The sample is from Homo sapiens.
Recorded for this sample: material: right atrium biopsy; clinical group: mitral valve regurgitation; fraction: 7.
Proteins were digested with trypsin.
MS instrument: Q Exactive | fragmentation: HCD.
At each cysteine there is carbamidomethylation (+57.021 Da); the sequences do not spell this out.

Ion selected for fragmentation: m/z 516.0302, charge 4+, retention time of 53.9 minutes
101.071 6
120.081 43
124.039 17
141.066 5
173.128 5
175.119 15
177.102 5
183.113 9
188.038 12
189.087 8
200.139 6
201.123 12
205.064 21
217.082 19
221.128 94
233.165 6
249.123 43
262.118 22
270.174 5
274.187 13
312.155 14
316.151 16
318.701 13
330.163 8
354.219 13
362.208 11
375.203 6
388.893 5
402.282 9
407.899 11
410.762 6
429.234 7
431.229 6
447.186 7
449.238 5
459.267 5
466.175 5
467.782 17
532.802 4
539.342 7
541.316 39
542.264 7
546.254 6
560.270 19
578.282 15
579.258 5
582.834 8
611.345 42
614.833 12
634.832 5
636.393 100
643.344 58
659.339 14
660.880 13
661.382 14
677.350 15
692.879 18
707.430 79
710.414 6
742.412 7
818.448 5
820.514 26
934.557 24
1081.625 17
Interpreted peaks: 175.12: y1 +R | 274.19: y2 +V | 402.28: y3 +K | 539.34: y4 +H | 270.17: y4++ | 636.39: y5 +P | 318.70: y5++ | 707.43: y6 +A | 354.22: y6++ | 820.51: y7 +I | 410.76: y7++ | 934.56: y8 +N | 467.78: y8++ | 1081.63: y9 +F | 541.32: y9++ | 614.83: y10++ +M[Oxidation] | 643.34: y11++ +G | 429.23: y11+++ | 692.88: y12++ +V | 742.41: y13++ +V | 249.12: b2 +TF | 362.21: b3 +L | 449.24: b4 +S | 578.28: b5 +E | 677.35: b6 +V | 459.27: y8-NH3++ | 532.80: y9-NH3++ | 582.83: y10-CH4SO++ | 611.35: y11-CH4SO++ | 634.83: y11-NH3++ | 660.88: y12-CH4SO++ | 710.41: y13-CH4SO++ | 431.23: b4-H2O | 560.27: b5-H2O | 659.34: b6-H2O | 221.13: a2 | 173.13: internal LS-CO | 183.11: internal LS-H2O | 189.09: internal SE-CO | 201.12: internal LS | 205.06: internal GM[Oxidation] | 217.08: internal SE | 262.12: internal FN | 312.16: internal LSE-H2O | 316.15: internal SEV | 330.16: internal LSE | 375.20: internal FNI | 466.18: internal GM[Oxidation]FN | 120.08: imm F | 661.38: y12-CH4SO++ 13C
Sequence: TFLSEVVGM[Oxidation]FNIAPHKVR (confident, 99%)
Modifications: oxidation on M9 | Share of listed intensity explained: 91% | Bonds covered: 16 of 17 | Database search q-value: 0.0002 | Source protein: Collagen alpha-6(VI) chain (COL6A6, A6NMZ7) | Organism: Homo sapiens